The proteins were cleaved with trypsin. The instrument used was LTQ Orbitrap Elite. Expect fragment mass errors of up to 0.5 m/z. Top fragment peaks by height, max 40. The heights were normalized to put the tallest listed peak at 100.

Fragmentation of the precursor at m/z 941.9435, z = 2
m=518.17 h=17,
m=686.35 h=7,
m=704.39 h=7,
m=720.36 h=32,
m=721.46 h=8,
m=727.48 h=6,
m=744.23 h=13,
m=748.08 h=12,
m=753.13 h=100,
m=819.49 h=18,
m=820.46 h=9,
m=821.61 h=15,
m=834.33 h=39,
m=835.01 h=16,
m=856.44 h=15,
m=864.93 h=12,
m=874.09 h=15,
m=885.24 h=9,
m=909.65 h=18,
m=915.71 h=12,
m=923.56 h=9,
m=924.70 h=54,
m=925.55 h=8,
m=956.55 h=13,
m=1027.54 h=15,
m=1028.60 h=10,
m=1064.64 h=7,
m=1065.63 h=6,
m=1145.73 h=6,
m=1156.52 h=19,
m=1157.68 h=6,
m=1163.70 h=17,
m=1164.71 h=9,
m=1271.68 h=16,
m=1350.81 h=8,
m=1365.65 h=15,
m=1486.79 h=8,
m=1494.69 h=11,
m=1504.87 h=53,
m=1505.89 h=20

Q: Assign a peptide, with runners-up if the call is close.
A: {"NTYPK[Label:13C(6)15N(2)]DEAHVSDEFSK[Label:13C(6)15N(2)]": "very high"}

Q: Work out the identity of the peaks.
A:
* 518.17 = y4
* 704.39 = y12^2+
* 720.36 = y6
* 721.46 = y6 13C
* 727.48 = b6
* 748.08 = b13^2+
* 753.13 = y13^2+
* 819.49 = y7
* 820.46 = y7 13C
* 821.61 = b14^2+
* 834.33 = y14^2+
* 856.44 = b7
* 864.93 = b15^2+
* 885.24 = y15^2+
* 956.55 = y8
* 1027.54 = y9
* 1028.60 = y9 13C
* 1064.64 = b9
* 1065.63 = b9 13C
* 1145.73 = b10-18
* 1156.52 = y10
* 1157.68 = y10 13C
* 1163.70 = b10
* 1164.71 = b10 13C
* 1271.68 = y11
* 1365.65 = b12
* 1486.79 = y13-18
* 1494.69 = b13
* 1504.87 = y13
* 1505.89 = y13 13C

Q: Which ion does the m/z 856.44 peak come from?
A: m/z 856.44 is assigned as b7, that is, the first 7 residues (NTYPKDE), charge 1+.

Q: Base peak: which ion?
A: Identity of m/z 753.13: y13^2+ - the last 13 residues (PKDEAHVSDEFSK), charge 2+.